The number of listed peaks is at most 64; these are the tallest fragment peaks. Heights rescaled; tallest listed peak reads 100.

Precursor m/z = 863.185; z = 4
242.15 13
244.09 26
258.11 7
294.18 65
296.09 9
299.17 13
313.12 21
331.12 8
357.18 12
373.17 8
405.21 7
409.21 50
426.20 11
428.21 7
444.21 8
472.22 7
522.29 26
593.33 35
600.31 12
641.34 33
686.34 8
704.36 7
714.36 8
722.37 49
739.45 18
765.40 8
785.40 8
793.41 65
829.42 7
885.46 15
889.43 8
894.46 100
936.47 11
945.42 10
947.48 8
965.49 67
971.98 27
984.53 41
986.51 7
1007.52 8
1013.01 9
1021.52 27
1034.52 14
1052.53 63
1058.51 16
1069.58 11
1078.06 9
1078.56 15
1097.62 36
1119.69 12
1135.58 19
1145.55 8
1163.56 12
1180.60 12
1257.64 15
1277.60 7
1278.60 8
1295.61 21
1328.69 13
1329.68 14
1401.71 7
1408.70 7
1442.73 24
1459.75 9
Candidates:
#1 VAQEGRPFVLC[Carbamidomethyl]ANKWDAVLDQSATAEAIDFK [99%]
Modified residues: carbamidomethylation on C11
Chemical formula: C153H237N41O48S
Monoisotopic mass: 3448.7085 Da
Explained intensity: 83%
Bond coverage: 23 of 30
Measured neutral mass: 3448.711 Da
Interpreted peaks: y8 at 894.46, y9 at 965.49, y7 at 793.41, y2 at 294.18, y10 at 1052.53, y3 at 409.21, y6 at 722.37, b9 at 984.53, b10 at 1097.62, y5 at 593.33, b6 at 641.34, b17 2+ at 971.98, b18 2+ at 1021.52, y4 at 522.29, int(DQ) at 244.09, b13 at 1442.73, y12 at 1295.61, int(DQS-H2O) at 313.12, b20 2+ at 1135.58, b11 at 1257.64, b8 at 885.46, b19 2+ M+1 at 1078.56, y10-H2O at 1034.52, b12 M+1 at 1329.68, b12 at 1328.69, b3 at 299.17, y11-NH3 at 1163.56, int(LDQ) at 357.18, b16 2+ at 936.47, b19 2+ at 1078.06, b18-NH3 2+ at 1013.01, int(LDQS) at 444.21, int(DQS) at 331.12, y9-H2O at 947.48, int(ATAE) at 373.17, y12-H2O M+1 at 1278.60, int(QE) at 258.11, y6-H2O at 704.36, b4 at 428.21, int(WDAV) at 472.22, y12-H2O at 1277.60, y13 at 1408.70

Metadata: Species listed for the study: Leishmania tarentolae and Trypanosoma cruzi cruzi. The experiment used Q Exactive as its mass spectrometer.